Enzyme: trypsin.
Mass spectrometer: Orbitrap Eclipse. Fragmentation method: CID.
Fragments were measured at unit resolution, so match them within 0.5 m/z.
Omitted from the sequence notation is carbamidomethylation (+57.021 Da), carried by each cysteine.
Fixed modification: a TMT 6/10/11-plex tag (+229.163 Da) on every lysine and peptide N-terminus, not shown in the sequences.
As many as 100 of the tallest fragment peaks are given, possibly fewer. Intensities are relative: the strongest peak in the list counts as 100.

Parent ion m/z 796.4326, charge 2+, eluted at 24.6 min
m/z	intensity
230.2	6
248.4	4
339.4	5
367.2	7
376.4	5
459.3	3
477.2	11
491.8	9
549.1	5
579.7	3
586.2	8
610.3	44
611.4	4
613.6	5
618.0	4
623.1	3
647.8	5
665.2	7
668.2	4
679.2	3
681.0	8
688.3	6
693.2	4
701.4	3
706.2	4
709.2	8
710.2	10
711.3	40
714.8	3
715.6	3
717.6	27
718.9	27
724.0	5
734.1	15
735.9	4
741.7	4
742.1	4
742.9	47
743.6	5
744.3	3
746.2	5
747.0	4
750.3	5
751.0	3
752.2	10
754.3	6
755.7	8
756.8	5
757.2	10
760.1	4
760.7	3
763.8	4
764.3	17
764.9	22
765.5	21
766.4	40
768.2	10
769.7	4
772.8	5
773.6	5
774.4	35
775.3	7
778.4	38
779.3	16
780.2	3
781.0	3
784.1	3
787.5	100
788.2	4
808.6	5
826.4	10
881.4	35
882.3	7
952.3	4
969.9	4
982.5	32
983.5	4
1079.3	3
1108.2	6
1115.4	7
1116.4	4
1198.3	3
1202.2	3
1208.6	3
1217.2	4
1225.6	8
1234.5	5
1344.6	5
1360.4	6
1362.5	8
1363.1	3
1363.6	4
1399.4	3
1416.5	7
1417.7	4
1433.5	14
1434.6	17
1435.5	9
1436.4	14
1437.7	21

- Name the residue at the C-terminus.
  Lysine [K].

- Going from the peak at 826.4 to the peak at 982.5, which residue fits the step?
  Spacing 156.1 -> arginine (R), residue mass 156.1.

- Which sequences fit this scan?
  * HGADRDAYTK	0.99

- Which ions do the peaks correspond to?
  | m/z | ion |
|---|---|
| 711.3 | y4 |
| 826.4 | y5 |
| 982.5 | y6 |
| 491.8 | y6^2+ |
| 1225.6 | y9 |
| 367.2 | b1 |
| 610.3 | b4 |
| 766.4 | b5 |
| 881.4 | b6 |
| 952.3 | b7 |
| 1115.4 | b8 |
| 459.3 | y2-H2O |
| 1208.6 | y9-NH3 |
| 477.2 | y2 or b3-H2O |
| 787.5 | prec-H2O^2+ |
| 611.4 | b4 M+1 |
| 882.3 | b6 M+1 |
| 983.5 | y6 M+1 |
| 1116.4 | b8 M+1 |

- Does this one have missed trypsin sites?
  1, located after R5.

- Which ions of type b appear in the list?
  b1, b4, b5, b6, b7 and b8.

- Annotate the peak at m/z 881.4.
  m/z 881.4, ion b6, the first 6 residues (HGADRD), charge 1+.